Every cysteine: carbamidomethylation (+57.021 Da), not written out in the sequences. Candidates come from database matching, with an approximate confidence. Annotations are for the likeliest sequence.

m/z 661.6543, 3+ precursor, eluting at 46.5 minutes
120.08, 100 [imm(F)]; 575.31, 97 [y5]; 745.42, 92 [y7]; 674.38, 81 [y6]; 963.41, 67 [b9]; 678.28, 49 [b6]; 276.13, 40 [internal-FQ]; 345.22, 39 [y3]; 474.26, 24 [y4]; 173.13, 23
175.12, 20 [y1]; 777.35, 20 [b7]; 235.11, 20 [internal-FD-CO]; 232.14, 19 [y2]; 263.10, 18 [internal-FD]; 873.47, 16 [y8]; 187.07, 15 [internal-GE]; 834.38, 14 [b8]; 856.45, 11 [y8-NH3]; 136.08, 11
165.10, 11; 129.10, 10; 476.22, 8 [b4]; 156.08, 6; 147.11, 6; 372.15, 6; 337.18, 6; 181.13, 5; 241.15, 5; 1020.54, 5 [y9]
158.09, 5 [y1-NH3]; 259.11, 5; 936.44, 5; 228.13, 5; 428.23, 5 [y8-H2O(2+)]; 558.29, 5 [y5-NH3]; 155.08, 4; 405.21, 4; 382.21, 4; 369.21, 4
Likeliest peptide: GRFDSDVGEFQAVTELGR, 0.99
Modified residues: none; Calculated mass: 1981.9494 Da; Share of listed intensity explained: 87%; Backbone bonds with an ion: 13 of 17; Protein: HLA class II histocompatibility antigen, DQ beta 2 chain (HLA-DQB2, P05538); Protein positions: 70-87; Order not shown by the fragments: G1-D4, S5-D6

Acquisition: The specimen is from Homo sapiens. The method of fragmentation was HCD.